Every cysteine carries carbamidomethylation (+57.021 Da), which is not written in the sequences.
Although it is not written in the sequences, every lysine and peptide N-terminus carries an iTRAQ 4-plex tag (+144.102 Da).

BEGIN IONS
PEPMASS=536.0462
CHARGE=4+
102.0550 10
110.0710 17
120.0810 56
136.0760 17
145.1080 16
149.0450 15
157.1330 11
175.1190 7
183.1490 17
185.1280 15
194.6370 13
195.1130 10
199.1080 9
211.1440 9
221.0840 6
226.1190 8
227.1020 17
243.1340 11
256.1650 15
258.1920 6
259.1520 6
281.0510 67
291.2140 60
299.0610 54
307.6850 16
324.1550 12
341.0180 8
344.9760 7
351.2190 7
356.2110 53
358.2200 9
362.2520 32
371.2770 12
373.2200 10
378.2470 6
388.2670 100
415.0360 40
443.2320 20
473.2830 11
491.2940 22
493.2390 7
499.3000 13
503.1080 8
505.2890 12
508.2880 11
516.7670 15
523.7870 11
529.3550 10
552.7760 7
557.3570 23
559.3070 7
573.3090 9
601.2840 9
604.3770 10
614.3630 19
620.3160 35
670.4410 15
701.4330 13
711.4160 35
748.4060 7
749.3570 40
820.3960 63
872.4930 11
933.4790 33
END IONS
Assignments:
291.2140,y1 +K
388.2670,y2 +P
194.6370,y2++
614.3630,y4 +PE
307.6850,y4++
711.4160,y5 +P
356.2110,y5++
259.1520,b1 +N
358.2200,b2 +V
505.2890,b3 +F
620.3160,b4 +D
749.3570,b5 +E
820.3960,b6 +A
933.4790,b7 +I
499.3000,y3-H2O
157.1330,int. AI-CO
185.1280,int. AI
195.1130,int. PP
199.1080,int. EP-CO
227.1020,int. EP
243.1340,int. LE
256.1650,int. LAA
324.1550,int. EPP
102.0550,imm E
120.0810,imm F
145.1080,intact tag
Peptide candidates:
1. NVFDEAILAALEPPEPK	confident
Molecular formula: C93[13C]6H157N21[15N]2O29
Monoisotopic mass: 2140.1660 Da
Precursor error: -4.8 ppm
Intensity explained: 55%
Protein: Cell division control protein 42 homolog (Cdc42, P60766)
Location: 167-183
Organism: Mus musculus

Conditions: The sample comes from Mus musculus. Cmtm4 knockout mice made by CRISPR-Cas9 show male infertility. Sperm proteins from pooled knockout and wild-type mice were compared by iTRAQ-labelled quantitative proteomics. Conditions of this sample: material: sperm; itraq mix: Cmtm4 knockout and wild type. Proteins were digested with trypsin. The spectra were recorded on Q Exactive.